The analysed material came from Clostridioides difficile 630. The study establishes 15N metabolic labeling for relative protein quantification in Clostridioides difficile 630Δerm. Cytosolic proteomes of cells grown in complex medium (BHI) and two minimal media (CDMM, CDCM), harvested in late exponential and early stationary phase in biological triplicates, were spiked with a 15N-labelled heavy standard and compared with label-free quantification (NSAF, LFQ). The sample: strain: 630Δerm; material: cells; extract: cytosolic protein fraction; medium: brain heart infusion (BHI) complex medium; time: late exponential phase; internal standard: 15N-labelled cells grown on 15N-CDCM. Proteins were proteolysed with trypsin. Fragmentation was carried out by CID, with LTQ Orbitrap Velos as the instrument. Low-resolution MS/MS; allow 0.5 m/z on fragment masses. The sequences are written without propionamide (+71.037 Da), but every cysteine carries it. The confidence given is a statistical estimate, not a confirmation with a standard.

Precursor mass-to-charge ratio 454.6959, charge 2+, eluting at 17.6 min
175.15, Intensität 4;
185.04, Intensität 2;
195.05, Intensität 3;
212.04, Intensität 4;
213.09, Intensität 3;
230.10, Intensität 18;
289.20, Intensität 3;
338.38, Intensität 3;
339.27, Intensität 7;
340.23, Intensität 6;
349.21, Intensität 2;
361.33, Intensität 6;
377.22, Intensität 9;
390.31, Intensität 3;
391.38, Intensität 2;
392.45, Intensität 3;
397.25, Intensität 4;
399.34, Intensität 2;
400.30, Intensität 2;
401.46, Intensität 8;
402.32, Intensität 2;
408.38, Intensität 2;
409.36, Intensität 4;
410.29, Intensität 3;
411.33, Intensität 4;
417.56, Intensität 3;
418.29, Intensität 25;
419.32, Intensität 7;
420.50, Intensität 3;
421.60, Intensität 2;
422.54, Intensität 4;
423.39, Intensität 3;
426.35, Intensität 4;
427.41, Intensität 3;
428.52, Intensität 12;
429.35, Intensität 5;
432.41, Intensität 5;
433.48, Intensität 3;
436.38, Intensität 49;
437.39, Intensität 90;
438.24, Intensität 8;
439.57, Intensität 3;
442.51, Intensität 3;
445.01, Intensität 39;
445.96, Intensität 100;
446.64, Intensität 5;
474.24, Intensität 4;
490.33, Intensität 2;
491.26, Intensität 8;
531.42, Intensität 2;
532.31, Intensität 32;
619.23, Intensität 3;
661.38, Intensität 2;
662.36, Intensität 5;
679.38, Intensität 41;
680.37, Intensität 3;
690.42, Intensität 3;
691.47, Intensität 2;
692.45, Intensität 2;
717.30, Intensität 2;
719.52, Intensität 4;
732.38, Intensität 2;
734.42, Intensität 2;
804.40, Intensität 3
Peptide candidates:
1. DNFNGGER, 0.99
Mass error: -1.3 ppm
Matched intensity: 46%
Backbone bonds with an ion: 5 of 7
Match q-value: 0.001
From protein: Nuclease SbcCD subunit C (sbcC, Q18AP3)
Taxon: Clostridioides difficile
Measured neutral mass: 907.377 Da
Fragment assignments:
| m/z | ion |
|---|---|
| 175.15 | y1 |
| 361.33 | y3 |
| 418.29 | y4 |
| 532.31 | y5 |
| 679.38 | y6 |
| 230.10 | b2 |
| 377.22 | b3 |
| 491.26 | b4 |
| 734.42 | b7 |
| 400.30 | y4-H2O |
| 661.38 | y6-H2O |
| 662.36 | y6-NH3 |
| 212.04 | b2-H2O |
| 474.24 | b4-NH3 |
| 717.30 | b7-NH3 |
| 349.21 | a3 |
| 445.96 | prec-H2O(2+) |
| 419.32 | y4 M+1 |
| 680.37 | y6 M+1 |